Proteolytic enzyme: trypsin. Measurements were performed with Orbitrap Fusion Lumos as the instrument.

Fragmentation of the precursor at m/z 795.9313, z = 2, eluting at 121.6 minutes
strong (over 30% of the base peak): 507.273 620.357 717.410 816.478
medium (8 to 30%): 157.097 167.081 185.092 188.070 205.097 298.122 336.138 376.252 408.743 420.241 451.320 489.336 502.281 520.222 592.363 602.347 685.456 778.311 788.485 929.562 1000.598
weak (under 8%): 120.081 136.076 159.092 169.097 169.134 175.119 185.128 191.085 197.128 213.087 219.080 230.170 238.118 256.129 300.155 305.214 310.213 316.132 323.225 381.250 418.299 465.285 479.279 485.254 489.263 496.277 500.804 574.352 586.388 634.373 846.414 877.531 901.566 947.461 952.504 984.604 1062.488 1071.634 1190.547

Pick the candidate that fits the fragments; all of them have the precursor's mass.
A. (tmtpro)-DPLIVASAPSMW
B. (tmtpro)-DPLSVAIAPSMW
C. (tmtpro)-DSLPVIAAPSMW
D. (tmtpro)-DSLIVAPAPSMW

Choice C ((tmtpro)-DSLPVIAAPSMW).

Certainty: 99%
Ions assigned: b3 620.357, b5 816.478, b4 717.410, b2 507.273, y1 205.097, internal PS 185.092, b6 929.562, internal PS-H2O 167.081, a3 592.363, y2 336.138, b1 420.241, b7 1000.598, a5 788.485, internal PSM-H2O 298.122, y4 520.222, b3-H2O 602.347, internal PS-CO 157.097, internal PV 197.128, internal PSM 316.132, whole tag 305.214, b8 1071.634, internal APS 256.129, Imm-W 159.092, internal LPV 310.213, a2 479.279, internal PV-CO 169.134, internal APS-H2O 238.118, internal SM-CO 191.085, internal PVIA 381.250, b2-H2O 489.263, a6 901.566, internal AP 169.097, internal IA 185.128, internal SM 219.080